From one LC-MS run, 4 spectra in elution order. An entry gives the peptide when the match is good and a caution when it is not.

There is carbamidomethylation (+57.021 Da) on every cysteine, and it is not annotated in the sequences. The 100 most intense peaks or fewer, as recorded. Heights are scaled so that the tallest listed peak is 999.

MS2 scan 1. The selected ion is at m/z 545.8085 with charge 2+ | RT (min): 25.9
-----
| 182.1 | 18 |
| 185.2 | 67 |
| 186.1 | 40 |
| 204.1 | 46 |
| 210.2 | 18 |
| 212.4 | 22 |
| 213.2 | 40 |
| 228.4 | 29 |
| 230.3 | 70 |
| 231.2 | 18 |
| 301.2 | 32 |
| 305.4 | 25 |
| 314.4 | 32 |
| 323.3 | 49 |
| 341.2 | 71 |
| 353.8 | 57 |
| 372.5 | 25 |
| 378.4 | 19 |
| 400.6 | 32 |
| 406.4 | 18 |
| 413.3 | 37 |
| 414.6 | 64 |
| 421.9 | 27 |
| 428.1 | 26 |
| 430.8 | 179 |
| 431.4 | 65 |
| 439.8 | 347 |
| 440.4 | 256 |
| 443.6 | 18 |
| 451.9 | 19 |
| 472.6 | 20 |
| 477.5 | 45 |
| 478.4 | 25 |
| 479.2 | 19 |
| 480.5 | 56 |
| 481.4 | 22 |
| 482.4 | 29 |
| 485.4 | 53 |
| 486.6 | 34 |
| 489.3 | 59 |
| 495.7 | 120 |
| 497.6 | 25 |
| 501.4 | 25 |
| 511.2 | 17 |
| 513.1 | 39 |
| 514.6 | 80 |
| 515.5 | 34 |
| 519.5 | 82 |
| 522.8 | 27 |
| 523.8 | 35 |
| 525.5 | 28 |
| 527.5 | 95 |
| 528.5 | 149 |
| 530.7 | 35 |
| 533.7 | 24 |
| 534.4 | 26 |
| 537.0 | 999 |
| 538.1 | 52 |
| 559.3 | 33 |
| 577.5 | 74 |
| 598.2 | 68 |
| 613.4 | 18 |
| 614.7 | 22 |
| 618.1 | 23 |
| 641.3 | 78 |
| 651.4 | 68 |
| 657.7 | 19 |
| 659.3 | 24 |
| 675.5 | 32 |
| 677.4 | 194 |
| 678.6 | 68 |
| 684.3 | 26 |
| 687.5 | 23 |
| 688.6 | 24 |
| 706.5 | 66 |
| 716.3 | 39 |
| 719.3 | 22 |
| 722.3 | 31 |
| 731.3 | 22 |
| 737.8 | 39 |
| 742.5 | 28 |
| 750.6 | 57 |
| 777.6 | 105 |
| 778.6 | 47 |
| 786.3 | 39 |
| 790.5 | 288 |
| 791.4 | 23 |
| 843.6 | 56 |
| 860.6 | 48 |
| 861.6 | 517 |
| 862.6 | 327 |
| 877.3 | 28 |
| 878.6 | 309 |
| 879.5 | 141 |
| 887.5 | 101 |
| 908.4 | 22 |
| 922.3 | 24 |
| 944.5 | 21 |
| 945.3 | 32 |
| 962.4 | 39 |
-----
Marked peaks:
440.4 → y4
577.5 → y5
706.5 → y6
777.6 → y7
878.6 → y8
439.8 → y8(2+)
314.4 → b3
514.6 → b5
651.4 → b6
750.6 → b7
887.5 → b8
323.3 → y3-H2O
688.6 → y6-H2O
860.6 → y8-H2O
861.6 → y8-NH3
430.8 → y8-H2O(2+)
185.2 → a2
537.0 → parent-H2O(2+)
515.5 → b5 M+1
778.6 → y7 M+1
862.6 → y8-NH3 M+1
879.5 → y8 M+1
Putative IDs:
1. LVTAEHVHGK 95%
Theoretical neutral mass: 1089.5931 Da
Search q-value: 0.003

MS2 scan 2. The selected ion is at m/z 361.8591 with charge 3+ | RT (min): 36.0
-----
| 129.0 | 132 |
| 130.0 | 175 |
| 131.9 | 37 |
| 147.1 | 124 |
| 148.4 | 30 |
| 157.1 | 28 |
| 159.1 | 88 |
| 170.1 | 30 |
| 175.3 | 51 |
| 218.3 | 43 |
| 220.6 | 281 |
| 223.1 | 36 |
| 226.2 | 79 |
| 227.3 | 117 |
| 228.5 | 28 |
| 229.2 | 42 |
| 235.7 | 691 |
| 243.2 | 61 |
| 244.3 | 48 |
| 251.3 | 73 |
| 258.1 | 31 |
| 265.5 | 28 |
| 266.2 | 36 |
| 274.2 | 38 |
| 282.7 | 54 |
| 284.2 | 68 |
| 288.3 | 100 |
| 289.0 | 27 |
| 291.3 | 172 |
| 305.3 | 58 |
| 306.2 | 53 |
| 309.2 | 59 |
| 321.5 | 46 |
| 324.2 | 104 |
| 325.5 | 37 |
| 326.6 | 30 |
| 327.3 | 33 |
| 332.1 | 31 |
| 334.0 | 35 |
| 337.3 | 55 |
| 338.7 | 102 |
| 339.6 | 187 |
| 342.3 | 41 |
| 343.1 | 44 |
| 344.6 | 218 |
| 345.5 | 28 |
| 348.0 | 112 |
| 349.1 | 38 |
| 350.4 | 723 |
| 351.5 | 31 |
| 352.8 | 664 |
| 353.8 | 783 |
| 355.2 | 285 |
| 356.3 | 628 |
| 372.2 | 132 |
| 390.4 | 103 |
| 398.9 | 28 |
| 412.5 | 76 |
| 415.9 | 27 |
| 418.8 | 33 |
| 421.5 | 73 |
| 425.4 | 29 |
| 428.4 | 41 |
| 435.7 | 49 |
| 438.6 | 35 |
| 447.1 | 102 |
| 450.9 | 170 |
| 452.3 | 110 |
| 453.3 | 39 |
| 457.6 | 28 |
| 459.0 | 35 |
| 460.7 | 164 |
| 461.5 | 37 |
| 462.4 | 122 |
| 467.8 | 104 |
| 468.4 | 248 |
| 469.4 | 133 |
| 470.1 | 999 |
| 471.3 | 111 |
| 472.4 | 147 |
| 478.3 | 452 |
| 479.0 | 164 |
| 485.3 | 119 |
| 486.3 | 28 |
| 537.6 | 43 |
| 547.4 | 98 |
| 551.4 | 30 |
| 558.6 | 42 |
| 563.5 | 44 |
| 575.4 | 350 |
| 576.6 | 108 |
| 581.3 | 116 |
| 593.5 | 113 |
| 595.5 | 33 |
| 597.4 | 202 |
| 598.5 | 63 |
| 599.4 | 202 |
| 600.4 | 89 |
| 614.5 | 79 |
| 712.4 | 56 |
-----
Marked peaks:
147.1 → y1
284.2 → y2
470.1 → y3
235.7 → y3(2+)
599.4 → y4
712.4 → y5
478.3 → y7(2+)
372.2 → b3
485.3 → b4
129.0 → y1-H2O
452.3 → y3-H2O
159.1 → immonium W
486.3 → b4 M+1
600.4 → y4 M+1
Putative IDs:
1. KNEIEWHK 90%
Theoretical neutral mass: 1082.5509 Da

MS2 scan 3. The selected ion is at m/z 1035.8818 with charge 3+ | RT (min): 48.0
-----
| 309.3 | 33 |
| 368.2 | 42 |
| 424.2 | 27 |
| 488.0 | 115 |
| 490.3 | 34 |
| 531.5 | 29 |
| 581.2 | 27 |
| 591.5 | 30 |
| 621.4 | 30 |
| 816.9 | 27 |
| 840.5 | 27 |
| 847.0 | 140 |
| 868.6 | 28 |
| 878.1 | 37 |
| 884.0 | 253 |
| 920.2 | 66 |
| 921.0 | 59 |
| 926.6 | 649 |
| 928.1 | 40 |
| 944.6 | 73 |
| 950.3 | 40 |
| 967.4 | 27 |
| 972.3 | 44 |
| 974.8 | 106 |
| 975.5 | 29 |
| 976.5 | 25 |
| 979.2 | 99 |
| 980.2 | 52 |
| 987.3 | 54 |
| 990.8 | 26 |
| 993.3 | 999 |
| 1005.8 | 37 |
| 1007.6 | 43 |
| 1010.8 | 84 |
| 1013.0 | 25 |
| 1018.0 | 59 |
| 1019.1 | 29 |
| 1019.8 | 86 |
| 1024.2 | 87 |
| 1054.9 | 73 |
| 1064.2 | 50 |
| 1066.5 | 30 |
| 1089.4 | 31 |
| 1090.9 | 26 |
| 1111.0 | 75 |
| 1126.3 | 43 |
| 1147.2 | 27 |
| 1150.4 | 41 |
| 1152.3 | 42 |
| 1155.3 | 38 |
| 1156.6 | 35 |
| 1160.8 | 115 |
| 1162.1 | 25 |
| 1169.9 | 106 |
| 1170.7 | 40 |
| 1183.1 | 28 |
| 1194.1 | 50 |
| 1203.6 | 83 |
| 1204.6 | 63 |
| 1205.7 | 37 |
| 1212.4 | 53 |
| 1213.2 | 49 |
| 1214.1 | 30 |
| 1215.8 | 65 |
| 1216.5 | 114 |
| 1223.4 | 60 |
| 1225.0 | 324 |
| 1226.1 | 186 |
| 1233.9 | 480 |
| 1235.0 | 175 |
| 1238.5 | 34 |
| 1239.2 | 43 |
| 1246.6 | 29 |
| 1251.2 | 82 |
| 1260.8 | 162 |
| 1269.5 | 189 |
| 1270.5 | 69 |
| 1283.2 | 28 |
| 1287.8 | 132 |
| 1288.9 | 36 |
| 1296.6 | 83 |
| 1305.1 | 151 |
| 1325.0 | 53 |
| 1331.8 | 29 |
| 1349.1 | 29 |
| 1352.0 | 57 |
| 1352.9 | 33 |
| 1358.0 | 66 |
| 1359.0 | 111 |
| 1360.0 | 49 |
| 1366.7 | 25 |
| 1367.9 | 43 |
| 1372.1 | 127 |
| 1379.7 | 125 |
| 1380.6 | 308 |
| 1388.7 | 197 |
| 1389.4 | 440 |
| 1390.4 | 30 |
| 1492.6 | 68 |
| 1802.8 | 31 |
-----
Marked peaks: none
Putative IDs: unknown

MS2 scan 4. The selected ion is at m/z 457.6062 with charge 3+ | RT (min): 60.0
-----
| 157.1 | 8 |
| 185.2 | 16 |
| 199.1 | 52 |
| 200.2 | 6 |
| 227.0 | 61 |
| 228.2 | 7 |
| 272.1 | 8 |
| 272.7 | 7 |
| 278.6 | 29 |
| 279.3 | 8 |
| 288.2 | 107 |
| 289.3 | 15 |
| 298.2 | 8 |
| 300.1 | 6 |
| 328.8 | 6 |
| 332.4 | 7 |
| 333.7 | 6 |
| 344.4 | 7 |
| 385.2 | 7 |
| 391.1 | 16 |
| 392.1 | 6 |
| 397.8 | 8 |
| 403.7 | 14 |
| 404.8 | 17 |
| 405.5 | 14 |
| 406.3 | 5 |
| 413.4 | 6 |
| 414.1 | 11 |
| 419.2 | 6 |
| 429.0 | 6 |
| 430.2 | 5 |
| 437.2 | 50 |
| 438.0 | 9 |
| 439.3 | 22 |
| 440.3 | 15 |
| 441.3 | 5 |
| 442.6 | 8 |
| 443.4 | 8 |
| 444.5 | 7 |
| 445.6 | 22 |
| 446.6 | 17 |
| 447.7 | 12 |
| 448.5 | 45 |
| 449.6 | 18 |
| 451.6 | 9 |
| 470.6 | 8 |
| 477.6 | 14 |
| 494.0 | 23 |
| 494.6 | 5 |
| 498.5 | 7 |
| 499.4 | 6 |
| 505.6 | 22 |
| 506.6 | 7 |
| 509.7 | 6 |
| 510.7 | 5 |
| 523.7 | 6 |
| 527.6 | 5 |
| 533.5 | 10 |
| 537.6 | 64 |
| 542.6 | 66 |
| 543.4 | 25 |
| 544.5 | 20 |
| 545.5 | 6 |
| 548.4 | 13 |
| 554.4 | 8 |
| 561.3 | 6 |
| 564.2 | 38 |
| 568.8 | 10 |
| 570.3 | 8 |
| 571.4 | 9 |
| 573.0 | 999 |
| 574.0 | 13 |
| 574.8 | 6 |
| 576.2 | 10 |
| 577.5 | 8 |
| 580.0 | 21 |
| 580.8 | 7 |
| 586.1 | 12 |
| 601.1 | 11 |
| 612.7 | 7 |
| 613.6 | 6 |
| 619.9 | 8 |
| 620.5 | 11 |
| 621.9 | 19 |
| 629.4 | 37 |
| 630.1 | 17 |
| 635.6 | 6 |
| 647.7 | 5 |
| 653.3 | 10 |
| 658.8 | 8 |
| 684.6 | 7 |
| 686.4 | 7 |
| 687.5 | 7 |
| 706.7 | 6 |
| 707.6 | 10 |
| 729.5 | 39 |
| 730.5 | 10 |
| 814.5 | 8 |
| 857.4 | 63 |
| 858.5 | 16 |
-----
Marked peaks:
288.2 → y2
437.2 → y8(2+)
494.0 → y9(2+)
573.0 → y11(2+)
629.4 → y12(2+)
227.0 → b2
199.1 → a2
Putative IDs:
1. LLASLGEGVKDIR 95%
Theoretical neutral mass: 1369.7929 Da
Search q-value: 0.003
Species: Rhizobium leguminosarum

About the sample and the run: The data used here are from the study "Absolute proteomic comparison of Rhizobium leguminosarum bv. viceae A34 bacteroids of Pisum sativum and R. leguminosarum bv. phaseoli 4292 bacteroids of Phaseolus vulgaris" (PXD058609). Bacteroid proteomes of near isogenic Rhizobium leguminosarum strains were compared between pea nodules (bv. viciae A34) and common bean nodules (bv. phaseoli 4292). Absolute protein abundance was measured with a Hi3 spike-in standard, using three biological replicates each run three times. Bacteroids purified from nodules, proteins acetone-precipitated, reduced, alkylated, digested with trypsin/Lys-C, spiked with Hi3 Phos B standard; nanoACQUITY UPLC 100 min gradient, LTQ-Orbitrap. Recorded for this sample: material: root nodule bacteroids. Digestion: trypsin. MS instrument: LTQ Orbitrap | fragmentation: CID. Fragment masses are of low resolution, good to about 0.5 m/z.